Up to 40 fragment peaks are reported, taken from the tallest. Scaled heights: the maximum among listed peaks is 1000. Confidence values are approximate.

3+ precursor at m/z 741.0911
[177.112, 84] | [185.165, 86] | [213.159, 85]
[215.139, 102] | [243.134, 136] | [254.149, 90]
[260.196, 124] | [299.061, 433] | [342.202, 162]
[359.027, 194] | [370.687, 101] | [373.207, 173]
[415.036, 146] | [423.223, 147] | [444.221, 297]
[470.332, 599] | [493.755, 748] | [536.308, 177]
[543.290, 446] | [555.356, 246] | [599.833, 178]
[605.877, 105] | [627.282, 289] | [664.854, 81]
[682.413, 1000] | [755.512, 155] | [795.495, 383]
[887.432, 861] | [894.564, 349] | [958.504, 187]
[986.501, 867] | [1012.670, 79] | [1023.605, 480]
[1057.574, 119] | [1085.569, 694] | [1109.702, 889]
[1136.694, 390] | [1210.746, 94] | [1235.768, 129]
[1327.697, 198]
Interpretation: RGGSPGDLFVVIEVIPDPILK 99%
Mods: none | Formula: C103H169N25O29 | Error: -0.2 ppm | Explained intensity: 77% | Cleavages seen: 11 of 20 | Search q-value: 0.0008 | Observed mass: 2220.251 Da
Matched peaks: int. VI-28 185.17, int. VI 213.16, int. IE-28 215.14, int. IE 243.13, y2 260.20, int. VIE 342.20, b8^2 370.69, int. IPDP 423.22, b9^2 444.22, y4 470.33, b10^2 493.76, int. PDPIL 536.31, b11^2 543.29, b12^2 599.83, b7 627.28, y6 682.41, y7 795.50, b9 887.43, y8 894.56, a10 958.50, b10 986.50, y9 1023.61, a11 1057.57, b11 1085.57, y10 1136.69, y11 1235.77, b13 1327.70

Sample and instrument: In terms of species, the sample is from Arabidopsis thaliana. The sample was digested using trypsin.